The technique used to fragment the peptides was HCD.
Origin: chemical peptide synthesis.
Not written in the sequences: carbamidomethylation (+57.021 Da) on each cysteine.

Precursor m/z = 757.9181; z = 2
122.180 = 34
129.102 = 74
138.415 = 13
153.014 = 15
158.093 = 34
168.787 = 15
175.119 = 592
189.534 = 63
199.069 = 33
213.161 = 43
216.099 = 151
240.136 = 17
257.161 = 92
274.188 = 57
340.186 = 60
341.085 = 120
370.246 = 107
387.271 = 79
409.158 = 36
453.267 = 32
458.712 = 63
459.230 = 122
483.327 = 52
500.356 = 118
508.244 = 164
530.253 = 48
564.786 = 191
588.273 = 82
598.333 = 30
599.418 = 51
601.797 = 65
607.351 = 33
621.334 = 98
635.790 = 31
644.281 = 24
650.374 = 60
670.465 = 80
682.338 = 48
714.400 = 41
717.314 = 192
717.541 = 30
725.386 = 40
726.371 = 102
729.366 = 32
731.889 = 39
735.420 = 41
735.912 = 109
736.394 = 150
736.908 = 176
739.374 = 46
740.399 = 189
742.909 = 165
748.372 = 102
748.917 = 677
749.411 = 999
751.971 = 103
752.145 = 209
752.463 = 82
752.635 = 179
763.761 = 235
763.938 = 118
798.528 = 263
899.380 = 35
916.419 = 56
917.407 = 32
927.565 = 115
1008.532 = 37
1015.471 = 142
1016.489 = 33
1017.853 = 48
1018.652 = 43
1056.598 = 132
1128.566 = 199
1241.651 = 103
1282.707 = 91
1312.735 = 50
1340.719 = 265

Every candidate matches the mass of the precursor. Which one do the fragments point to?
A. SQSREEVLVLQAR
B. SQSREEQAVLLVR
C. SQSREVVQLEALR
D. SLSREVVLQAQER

B. Count the b and y ions that match: 11 for A, 24 for B, 9 for C and 3 for D.

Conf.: 99%
Fragment annotation: parent-NH3++ 749.411 | parent-H2O++ 748.917 | y1 175.119 | b12 1340.719 | y7 798.528 | b10 1128.566 | b6 717.314 | b10++ 564.786 | b9++ 508.244 | b2 216.099 | b9 1015.471 | y9 1056.598 | b4 459.230 | y4 500.356 | y8 927.565 | y3-NH3 370.246 | b11 1241.651 | b11++ 621.334 | y2-NH3 257.161 | y11-NH3 1282.707 | b5 588.273 | y6 670.465 | y3 387.271 | b8++ 458.712 | y11++ 650.374 | y2 274.188 | b8 916.419 | y4-NH3 483.327 | y5 599.418 | internal-VL 213.161 | y12++ 714.400 | b8-NH3 899.380 | y1-NH3 158.093 | b2-NH3 199.069 | y10-NH3++ 598.333